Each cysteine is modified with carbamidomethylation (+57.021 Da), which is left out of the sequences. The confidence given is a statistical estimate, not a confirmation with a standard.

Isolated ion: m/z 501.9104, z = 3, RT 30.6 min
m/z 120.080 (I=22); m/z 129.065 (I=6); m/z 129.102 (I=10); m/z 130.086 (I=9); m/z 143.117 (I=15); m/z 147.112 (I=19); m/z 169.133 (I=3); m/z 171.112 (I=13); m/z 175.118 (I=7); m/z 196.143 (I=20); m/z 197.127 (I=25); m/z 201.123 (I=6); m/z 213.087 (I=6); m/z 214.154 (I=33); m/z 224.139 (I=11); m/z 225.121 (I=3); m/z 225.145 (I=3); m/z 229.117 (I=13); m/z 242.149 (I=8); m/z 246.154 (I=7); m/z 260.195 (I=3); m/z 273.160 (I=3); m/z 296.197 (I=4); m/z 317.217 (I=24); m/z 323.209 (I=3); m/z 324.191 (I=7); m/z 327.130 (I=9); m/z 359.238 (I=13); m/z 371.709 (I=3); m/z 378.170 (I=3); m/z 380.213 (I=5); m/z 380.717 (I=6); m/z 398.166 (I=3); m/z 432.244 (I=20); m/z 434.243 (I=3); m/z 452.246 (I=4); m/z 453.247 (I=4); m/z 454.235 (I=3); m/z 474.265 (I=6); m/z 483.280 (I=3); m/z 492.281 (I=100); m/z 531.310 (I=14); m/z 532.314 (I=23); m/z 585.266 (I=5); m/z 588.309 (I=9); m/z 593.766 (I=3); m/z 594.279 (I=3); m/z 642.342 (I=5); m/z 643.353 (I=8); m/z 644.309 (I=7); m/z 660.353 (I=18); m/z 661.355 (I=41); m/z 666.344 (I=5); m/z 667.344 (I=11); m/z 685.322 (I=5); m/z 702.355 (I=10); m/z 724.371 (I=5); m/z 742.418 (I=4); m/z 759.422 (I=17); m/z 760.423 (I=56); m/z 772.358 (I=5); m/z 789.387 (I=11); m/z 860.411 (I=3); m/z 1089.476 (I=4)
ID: VAFPDNASNNDLAR
P(correct): 99%
Monoisotopic mass: 1502.7114 Da | Explained intensity: 20% | Backbone bonds with an ion: 11 of 13 | Organism: Caenorhabditis elegans | Measured neutral mass: 1502.709 Da
What each peak is:
ion	m/z
imm(F)	120.08
a2	143.12
b2	171.11
y1	175.12
y2	246.15
y3	359.24
y4	474.27
y11-17^2	585.27
y5	588.31
y11^2	593.77
b6	644.31
y6-17	685.32
y6	702.36
y7-17	772.36
y7	789.39
y8	860.41
y10	1089.48

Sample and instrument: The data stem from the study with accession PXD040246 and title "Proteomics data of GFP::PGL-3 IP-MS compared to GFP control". organism=Caenorhabditis elegans. Conditions of this sample: material: embryos; treatment: heat stress (26 °C); extract: GFP-Trap immunoprecipitation. Cleaved with trypsin. Which instrument and fragmentation? Orbitrap Exploris 480 and HCD.